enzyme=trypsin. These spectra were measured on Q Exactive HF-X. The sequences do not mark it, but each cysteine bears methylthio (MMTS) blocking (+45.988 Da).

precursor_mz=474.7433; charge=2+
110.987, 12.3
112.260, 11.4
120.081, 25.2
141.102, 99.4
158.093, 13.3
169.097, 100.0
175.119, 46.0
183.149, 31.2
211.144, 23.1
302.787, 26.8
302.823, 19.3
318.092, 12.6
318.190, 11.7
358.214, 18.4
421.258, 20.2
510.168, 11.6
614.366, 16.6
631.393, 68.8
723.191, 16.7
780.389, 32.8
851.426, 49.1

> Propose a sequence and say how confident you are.
PACPLFVR [99%]

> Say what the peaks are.
120.081: imm(F) | 141.102: a2 | 158.093: y1-NH3 | 169.097: b2 | 175.119: y1 | 183.149: PL-CO internal | 211.144: PL internal | 318.092: b3 | 358.214: PLF internal | 421.258: y3 | 614.366: y5-NH3 | 631.393: y5 | 780.389: y6 | 851.426: y7

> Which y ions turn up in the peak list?
y1, y3, y5, y6 and y7.

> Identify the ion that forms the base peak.
That peak, m/z 169.097, is b2: the first 2 residues (PA), charge 1+.

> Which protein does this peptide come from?
Transmembrane protein 33 (TMEM33, P57088), residues 222 to 229.